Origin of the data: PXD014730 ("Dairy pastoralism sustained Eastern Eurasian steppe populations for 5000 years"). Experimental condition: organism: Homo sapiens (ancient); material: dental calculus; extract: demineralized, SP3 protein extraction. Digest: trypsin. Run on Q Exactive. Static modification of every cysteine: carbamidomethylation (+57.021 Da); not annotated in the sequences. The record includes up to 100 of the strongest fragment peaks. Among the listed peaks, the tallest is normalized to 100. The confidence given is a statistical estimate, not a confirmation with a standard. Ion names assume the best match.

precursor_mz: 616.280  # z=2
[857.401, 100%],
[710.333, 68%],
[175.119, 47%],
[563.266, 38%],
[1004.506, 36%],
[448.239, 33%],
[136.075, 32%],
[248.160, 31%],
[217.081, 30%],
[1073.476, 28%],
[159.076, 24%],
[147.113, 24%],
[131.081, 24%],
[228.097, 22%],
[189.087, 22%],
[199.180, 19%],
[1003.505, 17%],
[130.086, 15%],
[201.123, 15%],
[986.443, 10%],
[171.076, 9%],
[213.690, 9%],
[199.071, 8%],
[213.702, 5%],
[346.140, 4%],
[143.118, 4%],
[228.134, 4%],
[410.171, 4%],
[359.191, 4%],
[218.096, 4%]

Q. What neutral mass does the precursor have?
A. 1230.545 Da. Working: subtract the proton mass 1.00728 from the m/z, then multiply by 2.

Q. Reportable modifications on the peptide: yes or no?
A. No, there is none to report.

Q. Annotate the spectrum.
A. [(147.11, "y1 +K"), (248.16, "y2 +T"), (448.24, "y4 +AE"), (563.27, "y5 +D"), (710.33, "y6 +F"), (857.40, "y7 +F"), (986.44, "y8 +E"), (1073.48, "y9 +S"), (159.08, "b2 +AS"), (130.09, "y1-NH3"), (359.19, "y3-H2O"), (228.10, "b3-H2O"), (131.08, "a2"), (189.09, "int. SE-CO"), (199.07, "int. SE-H2O"), (217.08, "int. SE"), (410.17, "int. FFD")]

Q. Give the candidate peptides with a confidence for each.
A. ASSEFFDAETK
Posterior probability: 0.99

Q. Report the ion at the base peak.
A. At m/z 857.401 the ion is y7, which denotes the last 7 residues (FFDAETK), charge 1+.